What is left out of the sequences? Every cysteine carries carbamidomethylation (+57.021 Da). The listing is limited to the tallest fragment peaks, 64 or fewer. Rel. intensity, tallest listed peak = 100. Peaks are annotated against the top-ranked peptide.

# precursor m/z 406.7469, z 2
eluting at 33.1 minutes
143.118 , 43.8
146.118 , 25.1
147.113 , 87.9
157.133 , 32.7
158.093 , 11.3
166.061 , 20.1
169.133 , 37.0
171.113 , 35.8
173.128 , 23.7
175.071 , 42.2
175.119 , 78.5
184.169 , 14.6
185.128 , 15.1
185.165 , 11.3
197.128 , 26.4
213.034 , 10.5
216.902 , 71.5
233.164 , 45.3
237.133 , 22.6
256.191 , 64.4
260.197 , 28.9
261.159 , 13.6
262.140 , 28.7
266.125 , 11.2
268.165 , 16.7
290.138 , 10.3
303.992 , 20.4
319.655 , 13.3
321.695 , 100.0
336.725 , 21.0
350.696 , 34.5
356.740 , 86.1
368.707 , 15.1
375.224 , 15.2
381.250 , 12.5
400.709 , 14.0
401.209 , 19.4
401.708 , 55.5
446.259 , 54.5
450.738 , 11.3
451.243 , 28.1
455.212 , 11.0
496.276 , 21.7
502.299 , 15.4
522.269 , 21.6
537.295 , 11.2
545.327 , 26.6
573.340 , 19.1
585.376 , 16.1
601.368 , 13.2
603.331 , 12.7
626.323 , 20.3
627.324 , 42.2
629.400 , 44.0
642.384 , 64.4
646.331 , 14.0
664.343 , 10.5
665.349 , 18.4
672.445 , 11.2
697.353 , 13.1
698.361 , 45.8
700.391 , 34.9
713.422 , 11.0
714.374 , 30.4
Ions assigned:
147.11  y1
262.14  y2
375.22  y3
446.26  y4
545.33  y5
642.38  y6
321.70  y6²⁺
713.42  y7
171.11  b2
268.17  b3
143.12  a2
381.25  int(PVAL)
496.28  int(PVALD)
Candidate sequences: {"VAPVALDK": "99%"}
Modifications: none
Chemical formula: C37H65N9O11
Explained intensity: 28%
Organism: Bos taurus

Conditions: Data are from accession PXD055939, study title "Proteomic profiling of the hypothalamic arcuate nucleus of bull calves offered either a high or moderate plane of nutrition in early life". The biological material was derived from Bos taurus. The study asks how a high versus moderate plane of nutrition from 2 to 12 weeks of age affects the proteome of the hypothalamic arcuate nucleus in dairy bull calves, in the context of earlier reproductive development. Arcuate nucleus tissue was collected at 12 weeks of age from calves in both diet groups and analysed by label-free proteomics, alongside miRNA and mRNA sequencing. Sample conditions: material: hypothalamic arcuate nucleus. Digestion enzyme: trypsin. Tandem mass spectra were obtained on Q Exactive HF by means of HCD fragmentation.